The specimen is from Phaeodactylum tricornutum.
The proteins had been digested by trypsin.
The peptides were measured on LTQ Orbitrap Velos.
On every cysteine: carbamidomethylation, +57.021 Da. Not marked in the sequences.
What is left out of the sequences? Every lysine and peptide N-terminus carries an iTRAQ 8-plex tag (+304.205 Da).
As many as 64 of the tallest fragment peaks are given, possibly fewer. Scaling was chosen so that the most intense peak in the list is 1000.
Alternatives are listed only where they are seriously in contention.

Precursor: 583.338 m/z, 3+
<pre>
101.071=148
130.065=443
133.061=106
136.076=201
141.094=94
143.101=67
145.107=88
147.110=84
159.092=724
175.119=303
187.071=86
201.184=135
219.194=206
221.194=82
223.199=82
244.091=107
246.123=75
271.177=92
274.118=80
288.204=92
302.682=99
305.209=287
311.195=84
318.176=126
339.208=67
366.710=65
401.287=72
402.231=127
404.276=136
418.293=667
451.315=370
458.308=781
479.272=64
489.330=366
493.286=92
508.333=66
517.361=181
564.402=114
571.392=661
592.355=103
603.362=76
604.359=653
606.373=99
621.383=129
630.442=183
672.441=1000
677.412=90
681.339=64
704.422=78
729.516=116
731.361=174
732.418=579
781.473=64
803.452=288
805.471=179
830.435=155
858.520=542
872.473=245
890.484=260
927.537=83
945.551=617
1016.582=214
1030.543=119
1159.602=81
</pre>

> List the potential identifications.
LADQASWTIGLIR, 0.99

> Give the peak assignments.
immonium Q 101.071; immonium W 159.092; y1+ 175.119; internal AD 187.071; internal DQ 244.091; internal SW-CO 246.123; y2-NH3+ 271.177; internal SW 274.118; y2+ 288.204; y3+ 401.287; b1+ 418.293; y4+ 458.308; b2+ 489.330; y5+ 571.392; b3+ 604.359; y6+ 672.441; a4+ 704.422; b4+ 732.418; b5+ 803.452; y7+ 858.520; b6-H2O+ 872.473; b6+ 890.484; y8-H2O+ 927.537; y8+ 945.551; y9+ 1016.582; b8-H2O+ 1159.602

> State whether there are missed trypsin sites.
The peptide contains none.

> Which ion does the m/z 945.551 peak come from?
m/z 945.551 is labelled y8+, which refers to the last 8 residues (SWTIGLIR), charge 1+.